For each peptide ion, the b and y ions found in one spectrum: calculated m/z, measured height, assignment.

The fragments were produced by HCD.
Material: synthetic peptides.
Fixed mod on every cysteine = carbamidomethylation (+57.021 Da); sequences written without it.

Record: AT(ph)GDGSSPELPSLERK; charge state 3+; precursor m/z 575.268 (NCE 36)
147.113	5	y1
303.214	5	y2
365.216	30	y6 2+
421.758	2	y7 2+
432.257	3	y3
534.806	8	y9 2+
545.341	7	y4
578.322	1	y10 2+
632.373	25	y5
729.425	100	y6
842.509	11	y7
971.552	5	y8
1068.605	11	y9
1155.637	2	y10

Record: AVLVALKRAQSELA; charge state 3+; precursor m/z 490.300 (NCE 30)
171.113	96	b2
203.139	20	y2
284.197	68	b3
383.265	16	b4
454.302	12	b5
543.817	16	y10 2+
593.351	32	y11 2+
633.880	64	b12 2+
649.893	100	y12 2+
690.422	12	b13 2+
699.427	4	y13 2+
1086.627	8	y10

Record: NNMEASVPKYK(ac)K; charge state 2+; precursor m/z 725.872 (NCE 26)
147.113	13	y1
229.093	58	b2
317.218	9	y2
360.134	28	b3
480.282	9	y3
481.787	3	y8 2+
489.176	20	b4
560.213	11	b5
611.829	24	y10 2+
668.850	17	y11 2+
705.429	100	y5
804.498	20	y6
891.530	41	y7
962.567	50	y8
1091.609	44	y9
1134.525	3	b10
1222.650	24	y10

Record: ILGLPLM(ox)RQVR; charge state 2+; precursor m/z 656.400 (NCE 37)
175.119	45	y1
227.175	41	b2
274.187	4	y2
284.197	100	b3
397.281	5	b4
402.246	8	y3
458.263	4	y7 2+
494.334	2	b5
543.316	2	y9 2+
558.347	4	y4
754.453	2	b7
818.466	2	y6
915.519	3	y7
1038.613	2	b9

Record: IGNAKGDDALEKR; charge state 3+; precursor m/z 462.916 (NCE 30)
171.113	12	b2
175.119	10	y1
273.174	9	y4 2+
303.214	23	y2
308.692	23	y5 2+
366.206	9	y6 2+
386.185	2	b8 2+
421.704	1	b9 2+
423.719	2	y7 2+
432.257	33	y3
452.230	20	y8 2+
484.288	4	b5
516.278	4	y9 2+
545.341	21	y4
551.796	3	y10 2+
608.818	42	y11 2+
616.378	13	y5
637.328	100	y12 2+
656.336	4	b7
731.405	10	y6
771.363	8	b8
842.400	10	b9
846.432	6	y7
903.453	34	y8

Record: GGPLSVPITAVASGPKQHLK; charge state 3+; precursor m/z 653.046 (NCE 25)
212.103	11	b3
325.187	6	b4
412.219	6	b5
511.287	6	b6
618.857	2	y12 2+
675.399	1	y13 2+
723.925	100	y14 2+
773.459	26	y15 2+
807.484	2	y7
816.975	51	y16 2+
873.517	7	y17 2+
894.516	2	y8
965.553	2	y9